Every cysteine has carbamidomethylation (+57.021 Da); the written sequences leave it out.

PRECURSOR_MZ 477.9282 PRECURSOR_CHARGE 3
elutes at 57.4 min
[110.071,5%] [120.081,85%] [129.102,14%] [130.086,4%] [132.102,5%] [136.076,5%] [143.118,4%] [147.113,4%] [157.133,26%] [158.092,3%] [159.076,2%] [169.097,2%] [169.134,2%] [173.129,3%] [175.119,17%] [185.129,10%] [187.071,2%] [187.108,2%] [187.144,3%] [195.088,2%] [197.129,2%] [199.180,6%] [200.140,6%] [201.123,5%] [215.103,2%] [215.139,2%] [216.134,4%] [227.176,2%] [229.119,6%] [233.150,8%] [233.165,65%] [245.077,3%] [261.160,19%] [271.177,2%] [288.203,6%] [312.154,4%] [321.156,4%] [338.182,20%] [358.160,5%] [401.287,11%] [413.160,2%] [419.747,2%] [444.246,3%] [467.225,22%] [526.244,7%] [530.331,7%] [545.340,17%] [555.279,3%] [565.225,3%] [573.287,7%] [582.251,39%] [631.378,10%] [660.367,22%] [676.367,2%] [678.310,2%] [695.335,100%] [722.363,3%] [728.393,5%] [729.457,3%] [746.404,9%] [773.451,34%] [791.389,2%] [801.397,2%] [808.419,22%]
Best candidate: SKIDEIDTELLR [90%]
Formula: C61H106N16O23 | Calculated monoisotopic mass: 1430.7617 Da | Intensity explained: 12% | Organism: Dehalobacter restrictus | Precursor neutral mass: 1430.763 Da | Order not fixed by the main ion series: S1-K2, I3-D4
Fragment assignments: {"y1-NH3": 158.092, "y1": 175.119, "b2": 216.134, "y2-NH3": 271.177, "y2": 288.203, "y3": 401.287, "b4": 444.246, "y4": 530.331, "b5-H2O": 555.279, "b5": 573.287, "y5": 631.378, "y6-H2O": 728.393, "y6": 746.404, "b7": 801.397}

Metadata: The sample was obtained from Dehalobacter restrictus. Digestion was done with trypsin. Peptides were fragmented with HCD and the spectra were recorded on Orbitrap Exploris 480.